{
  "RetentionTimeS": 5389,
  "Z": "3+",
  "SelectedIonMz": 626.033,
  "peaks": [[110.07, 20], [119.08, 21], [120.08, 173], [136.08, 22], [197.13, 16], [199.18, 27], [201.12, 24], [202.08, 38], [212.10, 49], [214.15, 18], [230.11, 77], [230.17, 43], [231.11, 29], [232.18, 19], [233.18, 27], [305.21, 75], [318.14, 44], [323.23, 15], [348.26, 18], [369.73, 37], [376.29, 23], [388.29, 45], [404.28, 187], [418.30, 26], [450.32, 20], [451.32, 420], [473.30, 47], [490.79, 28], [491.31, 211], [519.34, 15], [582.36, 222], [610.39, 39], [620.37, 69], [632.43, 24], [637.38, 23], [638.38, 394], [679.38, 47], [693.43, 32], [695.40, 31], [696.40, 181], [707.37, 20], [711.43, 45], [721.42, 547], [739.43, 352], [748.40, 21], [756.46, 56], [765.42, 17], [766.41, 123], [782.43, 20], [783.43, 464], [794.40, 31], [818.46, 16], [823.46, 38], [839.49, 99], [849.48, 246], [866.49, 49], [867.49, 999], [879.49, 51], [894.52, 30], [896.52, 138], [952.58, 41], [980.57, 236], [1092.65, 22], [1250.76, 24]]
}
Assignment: [+304.2071]-VSFTQIISNMK[+304.2071]
Estimated probability: 99%
Could also be: n/a
Mods: a TMTpro tag on the N-terminus and a TMTpro tag on K11; Backbone bonds with an ion: 10 of 10; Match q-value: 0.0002; Species: Rattus norvegicus; Neutral mass: 1875.077 Da
Explained peaks: 120.08 F immonium, 201.12 int(IS), 202.08 int(SN), 212.10 int(TQ-H2O), 230.11 int(TQ), 305.21 tag ion, 376.29 a1, 404.28 b1, 451.32 y1, 473.30 b2-H2O, 491.31 b2, 582.36 y2, 610.39 a3, 620.37 b3-H2O, 638.38 b3, 679.38 y3-NH3, 696.40 y3, 711.43 a4, 721.42 b4-H2O, 739.43 b4, 765.42 y4-H2O, 766.41 y4-NH3, 783.43 y4, 839.49 a5, 849.48 b5-H2O, 867.49 b5, 879.49 y5-NH3, 896.52 y5, 952.58 a6, 980.57 b6

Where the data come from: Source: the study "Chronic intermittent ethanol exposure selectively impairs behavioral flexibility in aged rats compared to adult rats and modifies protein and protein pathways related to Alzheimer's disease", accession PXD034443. The sample was prepared from Rattus norvegicus. Experimental condition: material: hippocampus; time: aged (70 weeks old at start); tmt mix: ethanol gavage and water gavage rats; fraction: 24. The protease here was trypsin. Instrument for these spectra: Q Exactive HF.